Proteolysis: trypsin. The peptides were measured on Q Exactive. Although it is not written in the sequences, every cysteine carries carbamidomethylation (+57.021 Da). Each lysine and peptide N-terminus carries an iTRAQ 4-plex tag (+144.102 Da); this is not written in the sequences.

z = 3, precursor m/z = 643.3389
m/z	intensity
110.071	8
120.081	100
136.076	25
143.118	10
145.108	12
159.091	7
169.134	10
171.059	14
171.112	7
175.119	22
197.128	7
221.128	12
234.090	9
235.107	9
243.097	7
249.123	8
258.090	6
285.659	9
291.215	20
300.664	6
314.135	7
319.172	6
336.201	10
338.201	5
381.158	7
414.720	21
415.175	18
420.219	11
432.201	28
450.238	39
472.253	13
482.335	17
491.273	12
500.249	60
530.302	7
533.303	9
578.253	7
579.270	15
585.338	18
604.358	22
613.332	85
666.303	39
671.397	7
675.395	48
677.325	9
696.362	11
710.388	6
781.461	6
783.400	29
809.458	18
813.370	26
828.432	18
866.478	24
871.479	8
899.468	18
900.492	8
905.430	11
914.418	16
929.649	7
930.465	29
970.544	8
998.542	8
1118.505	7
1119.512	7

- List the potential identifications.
  RDSPVEAVFSYLTGSR - near certain

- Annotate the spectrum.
  120.081: Imm-F
136.076: Imm-Y
145.108: cleaved tag
175.119: y1
300.664: b4++
319.172: y3
414.720: b6++
420.219: y4
450.238: b7++
533.303: y5
696.362: y6
783.400: y7
828.432: b6
871.479: a7
899.468: b7
930.465: y8
970.544: a8
998.542: b8

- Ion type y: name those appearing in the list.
  y1, y3, y4, y5, y6, y7 and y8.